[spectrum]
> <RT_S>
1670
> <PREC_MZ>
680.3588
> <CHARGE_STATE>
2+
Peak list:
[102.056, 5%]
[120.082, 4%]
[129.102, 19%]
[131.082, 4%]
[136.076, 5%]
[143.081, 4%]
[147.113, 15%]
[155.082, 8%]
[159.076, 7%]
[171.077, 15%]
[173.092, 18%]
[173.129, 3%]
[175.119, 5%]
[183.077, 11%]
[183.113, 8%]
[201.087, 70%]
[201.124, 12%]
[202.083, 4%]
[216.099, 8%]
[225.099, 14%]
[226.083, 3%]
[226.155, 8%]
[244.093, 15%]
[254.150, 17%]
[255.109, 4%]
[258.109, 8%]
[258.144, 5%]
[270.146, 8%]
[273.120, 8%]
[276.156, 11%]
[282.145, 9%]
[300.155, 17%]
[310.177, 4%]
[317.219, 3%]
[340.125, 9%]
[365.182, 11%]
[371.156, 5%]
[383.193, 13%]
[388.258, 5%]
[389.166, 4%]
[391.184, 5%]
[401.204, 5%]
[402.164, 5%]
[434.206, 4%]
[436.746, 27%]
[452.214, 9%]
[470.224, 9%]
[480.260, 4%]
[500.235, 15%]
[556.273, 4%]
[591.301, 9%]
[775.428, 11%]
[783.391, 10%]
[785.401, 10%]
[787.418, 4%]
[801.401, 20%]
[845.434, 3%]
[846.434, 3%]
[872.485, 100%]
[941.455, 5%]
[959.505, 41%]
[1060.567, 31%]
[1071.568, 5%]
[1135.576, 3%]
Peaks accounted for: y1 147.11, y3 317.22, y4 388.26, y9 775.43, y10 872.49, y10++ 436.75, y11 959.51, y11++ 480.26, y12 1060.57, b2 201.09, b3 300.16, b4 401.20, y1-H2O 129.10, b2-H2O 183.08, b3-H2O 282.15, b4-H2O 383.19, b5-H2O 470.22, a1 102.06, a2 173.09, GT-CO internal 131.08, AA internal 143.08, PG internal 155.08, GT internal 159.08, VT-CO internal 173.13, VT-H2O internal 183.11, VT internal 201.12, GGT internal 216.10
Best candidate: EAVTSPGGTTAAGLK
Match confidence: 99%
Modified residues: none
Elemental formula: C57H98N16O22
Intensity explained: 62%
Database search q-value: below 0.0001
Organism: Paracoccus denitrificans

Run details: The sample was prepared from Paracoccus denitrificans PD1222. Conditions of this sample: strain: PD1222; material: cells; time: mid-exponential phase; extract: SDS lysate, tryptic peptides (SP3). Peptides were generated by digestion with trypsin. Mass spectrometer: Q Exactive.